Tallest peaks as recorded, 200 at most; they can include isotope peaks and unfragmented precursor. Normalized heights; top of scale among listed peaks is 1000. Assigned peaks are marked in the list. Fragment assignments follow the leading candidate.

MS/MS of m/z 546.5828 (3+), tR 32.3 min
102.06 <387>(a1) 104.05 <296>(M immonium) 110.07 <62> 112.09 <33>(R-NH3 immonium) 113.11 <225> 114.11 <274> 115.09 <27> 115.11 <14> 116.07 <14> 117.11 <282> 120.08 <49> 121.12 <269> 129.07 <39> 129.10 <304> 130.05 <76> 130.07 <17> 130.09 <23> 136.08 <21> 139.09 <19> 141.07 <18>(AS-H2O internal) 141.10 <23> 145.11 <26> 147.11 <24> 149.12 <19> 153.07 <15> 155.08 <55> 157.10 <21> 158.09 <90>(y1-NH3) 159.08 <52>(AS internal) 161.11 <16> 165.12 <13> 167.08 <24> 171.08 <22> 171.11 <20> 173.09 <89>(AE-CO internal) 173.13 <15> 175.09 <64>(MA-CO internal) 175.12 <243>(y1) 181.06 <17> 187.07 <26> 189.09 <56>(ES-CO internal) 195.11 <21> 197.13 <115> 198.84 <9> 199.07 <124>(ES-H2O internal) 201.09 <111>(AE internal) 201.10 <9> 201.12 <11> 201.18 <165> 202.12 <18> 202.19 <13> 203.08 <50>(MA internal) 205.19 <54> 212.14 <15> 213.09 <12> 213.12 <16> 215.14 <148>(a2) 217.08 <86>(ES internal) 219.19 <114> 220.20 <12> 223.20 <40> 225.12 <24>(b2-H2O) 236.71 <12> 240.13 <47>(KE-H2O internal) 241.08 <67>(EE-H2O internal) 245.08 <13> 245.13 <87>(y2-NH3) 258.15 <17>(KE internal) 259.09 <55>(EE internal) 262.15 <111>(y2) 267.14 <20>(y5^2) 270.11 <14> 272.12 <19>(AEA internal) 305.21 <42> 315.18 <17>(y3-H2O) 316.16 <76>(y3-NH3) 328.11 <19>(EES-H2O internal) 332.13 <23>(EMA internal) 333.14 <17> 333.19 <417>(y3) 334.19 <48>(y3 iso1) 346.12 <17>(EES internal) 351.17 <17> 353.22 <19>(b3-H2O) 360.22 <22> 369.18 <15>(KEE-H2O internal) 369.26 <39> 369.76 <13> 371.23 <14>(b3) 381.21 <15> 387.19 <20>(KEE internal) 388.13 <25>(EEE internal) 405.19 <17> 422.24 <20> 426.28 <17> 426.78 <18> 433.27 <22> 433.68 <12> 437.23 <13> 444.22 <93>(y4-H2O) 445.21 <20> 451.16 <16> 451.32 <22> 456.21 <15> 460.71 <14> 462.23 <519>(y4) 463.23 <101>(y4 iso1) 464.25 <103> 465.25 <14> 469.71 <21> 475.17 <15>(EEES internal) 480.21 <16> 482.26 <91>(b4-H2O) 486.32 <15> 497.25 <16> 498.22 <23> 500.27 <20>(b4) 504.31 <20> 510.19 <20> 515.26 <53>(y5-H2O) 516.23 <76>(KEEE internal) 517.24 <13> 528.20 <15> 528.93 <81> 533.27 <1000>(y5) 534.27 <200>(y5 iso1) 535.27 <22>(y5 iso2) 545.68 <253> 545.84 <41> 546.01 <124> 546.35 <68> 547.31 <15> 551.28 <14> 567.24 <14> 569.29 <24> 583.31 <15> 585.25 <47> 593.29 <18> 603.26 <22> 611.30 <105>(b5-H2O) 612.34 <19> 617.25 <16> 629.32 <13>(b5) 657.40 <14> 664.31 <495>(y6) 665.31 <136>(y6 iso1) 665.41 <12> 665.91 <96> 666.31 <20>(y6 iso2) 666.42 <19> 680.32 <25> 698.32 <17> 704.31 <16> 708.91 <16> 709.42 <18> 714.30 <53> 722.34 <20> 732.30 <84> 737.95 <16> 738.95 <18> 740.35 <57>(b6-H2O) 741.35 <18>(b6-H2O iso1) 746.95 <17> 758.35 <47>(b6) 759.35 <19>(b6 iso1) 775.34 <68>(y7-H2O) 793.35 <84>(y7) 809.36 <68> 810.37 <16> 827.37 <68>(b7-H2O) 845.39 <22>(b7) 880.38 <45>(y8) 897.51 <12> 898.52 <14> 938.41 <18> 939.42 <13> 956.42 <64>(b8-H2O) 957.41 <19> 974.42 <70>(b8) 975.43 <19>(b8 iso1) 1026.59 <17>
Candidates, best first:
* EIKEEESEMAEASR: 99%
Molecular formula: C65H108N18O29S
Error: +0.9 ppm
Matched intensity: 58%
Source protein: Transmembrane and coiled-coil domain-containing protein 4 (TMCO4, Q5TGY1)
Position in protein: 165-178
Species: Homo sapiens
Precursor neutral mass: 1636.727 Da
Residues whose order the peaks leave open: E1-K3

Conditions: The sample was sourced from Homo sapiens. Sample details: material: kidney tissue; method: LC-MS/MS, Q Exactive HF. Digest: trypsin. MS/MS fragmentation: HCD.